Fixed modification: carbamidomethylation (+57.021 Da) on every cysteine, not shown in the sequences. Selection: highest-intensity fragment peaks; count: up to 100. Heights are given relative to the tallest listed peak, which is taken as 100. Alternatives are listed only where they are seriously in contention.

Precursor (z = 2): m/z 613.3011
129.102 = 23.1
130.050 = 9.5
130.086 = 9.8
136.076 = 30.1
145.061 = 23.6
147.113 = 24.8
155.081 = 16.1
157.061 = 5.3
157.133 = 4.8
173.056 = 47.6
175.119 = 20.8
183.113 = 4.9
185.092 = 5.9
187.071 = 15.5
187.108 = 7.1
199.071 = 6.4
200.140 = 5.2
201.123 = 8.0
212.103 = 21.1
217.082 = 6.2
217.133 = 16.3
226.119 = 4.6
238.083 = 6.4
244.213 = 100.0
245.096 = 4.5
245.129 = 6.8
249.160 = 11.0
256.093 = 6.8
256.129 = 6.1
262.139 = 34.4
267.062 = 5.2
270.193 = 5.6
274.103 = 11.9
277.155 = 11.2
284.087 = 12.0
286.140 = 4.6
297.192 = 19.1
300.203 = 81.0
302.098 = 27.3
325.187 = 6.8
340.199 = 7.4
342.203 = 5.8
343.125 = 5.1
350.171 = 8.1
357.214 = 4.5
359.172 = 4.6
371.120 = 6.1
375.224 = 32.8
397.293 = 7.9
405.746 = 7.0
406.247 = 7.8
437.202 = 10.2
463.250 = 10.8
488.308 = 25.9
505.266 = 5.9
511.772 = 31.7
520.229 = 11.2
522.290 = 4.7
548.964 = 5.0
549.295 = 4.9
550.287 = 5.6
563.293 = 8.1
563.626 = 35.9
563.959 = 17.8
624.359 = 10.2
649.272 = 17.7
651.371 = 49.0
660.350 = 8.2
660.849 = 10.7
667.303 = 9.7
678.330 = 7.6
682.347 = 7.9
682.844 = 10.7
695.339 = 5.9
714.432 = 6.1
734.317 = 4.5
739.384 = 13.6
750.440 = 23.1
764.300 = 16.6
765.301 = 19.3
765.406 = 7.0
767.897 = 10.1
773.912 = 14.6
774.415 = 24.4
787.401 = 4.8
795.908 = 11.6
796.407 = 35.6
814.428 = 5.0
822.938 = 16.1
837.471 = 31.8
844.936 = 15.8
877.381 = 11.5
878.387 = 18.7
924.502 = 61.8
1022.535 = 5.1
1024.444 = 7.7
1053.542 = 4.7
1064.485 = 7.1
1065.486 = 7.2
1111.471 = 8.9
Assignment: DGESSVYLLDK
Chance of being right: 99%
Mods: none; Chemical formula: C53H84N12O21; Theoretical neutral mass: 1224.5874 Da; Precursor error: +0.2 ppm; Protein's organism: Entamoeba histolytica; Measured neutral mass: 1224.588 Da; Order taken from the database: D1-G2
Fragment ions: y1-H2O = 129.102, y1-NH3 = 130.086, Imm-Y = 136.076, a2 = 145.061, y1 = 147.113, b2 = 173.056, y2 = 262.139, a3 = 274.103, b3-H2O = 284.087, b3 = 302.098, internal LLD = 342.203, internal SVY = 350.171, y3-H2O = 357.214, b4-H2O = 371.120, y3 = 375.224, internal SSVY = 437.202, y4 = 488.308, internal YLLD = 505.266, y5 = 651.371, y6 = 750.440, y7 = 837.471, y8 = 924.502, y9 = 1053.542

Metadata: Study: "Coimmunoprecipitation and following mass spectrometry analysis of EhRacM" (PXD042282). Species: Entamoeba histolytica HM-1:IMSS. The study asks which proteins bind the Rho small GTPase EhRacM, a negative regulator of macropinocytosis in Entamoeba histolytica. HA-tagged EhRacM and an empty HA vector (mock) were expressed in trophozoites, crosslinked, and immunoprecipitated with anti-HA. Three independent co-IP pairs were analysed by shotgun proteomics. Experimental condition: strain: HM-1:IMSS; material: trophozoites; genotype: empty vector (pEhEx-HA mock); treatment: DSP crosslinking; medium: BIS medium; extract: anti-HA co-immunoprecipitation eluate. The proteins underwent trypsin digestion. The spectra were recorded on Orbitrap Fusion Lumos.